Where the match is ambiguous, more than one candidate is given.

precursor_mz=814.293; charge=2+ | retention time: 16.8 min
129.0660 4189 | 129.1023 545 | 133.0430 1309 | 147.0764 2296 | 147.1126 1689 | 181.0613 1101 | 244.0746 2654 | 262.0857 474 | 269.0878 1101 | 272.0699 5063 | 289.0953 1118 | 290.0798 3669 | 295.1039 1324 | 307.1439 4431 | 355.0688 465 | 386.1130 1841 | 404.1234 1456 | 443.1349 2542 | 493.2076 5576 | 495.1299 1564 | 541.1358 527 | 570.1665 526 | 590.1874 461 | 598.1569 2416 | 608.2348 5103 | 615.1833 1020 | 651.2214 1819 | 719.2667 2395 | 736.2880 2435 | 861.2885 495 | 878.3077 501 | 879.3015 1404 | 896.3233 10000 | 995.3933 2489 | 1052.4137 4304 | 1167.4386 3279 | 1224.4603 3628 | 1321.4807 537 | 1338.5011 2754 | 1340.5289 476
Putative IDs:
1. EC[Carbamidomethyl]NGN[Deamidated]GVC[Carbamidomethyl]QDGEC[Carbamidomethyl]K | secure, 99%
Formula: C59H94N20O28S3
Theoretical neutral mass: 1626.5709 Da
Matched intensity: 76%
Bond coverage: 11 of 13
Protein: Tenascin-like protein (GL50803_0095162, A8BZA2)
Residues: 462-475
Taxon: Giardia intestinalis
Interpreted peaks:
129.0660 4189 none | 129.1023 545 y1-H2O | 133.0430 1309 imm C(cam) | 147.0764 2296 none | 147.1126 1689 y1 | 181.0613 1101 none | 244.0746 2654 none | 262.0857 474 a2 | 269.0878 1101 none | 272.0699 5063 b2-H2O | 289.0953 1118 int(C[Carbamidomethyl]Q) | 290.0798 3669 b2 | 295.1039 1324 none | 307.1439 4431 y2 | 355.0688 465 none | 386.1130 1841 b3-H2O | 404.1234 1456 b3 | 443.1349 2542 b4-H2O | 493.2076 5576 y4 | 495.1299 1564 none | 541.1358 527 none | 570.1665 526 none | 590.1874 461 none | 598.1569 2416 none | 608.2348 5103 y5 | 615.1833 1020 b6-H2O | 651.2214 1819 none | 719.2667 2395 y6-NH3 | 736.2880 2435 y6 | 861.2885 495 none | 878.3077 501 y7-H2O | 879.3015 1404 y7-NH3 | 896.3233 10000 y7 | 995.3933 2489 y8 | 1052.4137 4304 y9 | 1167.4386 3279 y10 | 1224.4603 3628 y11 | 1321.4807 537 y12-NH3 | 1338.5011 2754 y12 | 1340.5289 476 none

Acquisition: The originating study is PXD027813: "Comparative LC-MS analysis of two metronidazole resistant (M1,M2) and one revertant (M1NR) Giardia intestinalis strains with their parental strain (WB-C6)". Sample origin: Giardia lamblia ATCC 50803. The sample: material: trophozoite cells; medium: TYI-S-33; strain: WB-C6; genotype: parental, metronidazole sensitive. Peptides were produced with trypsin as the protease. Instrument used: Q Exactive Plus. Fragmentation used: HCD.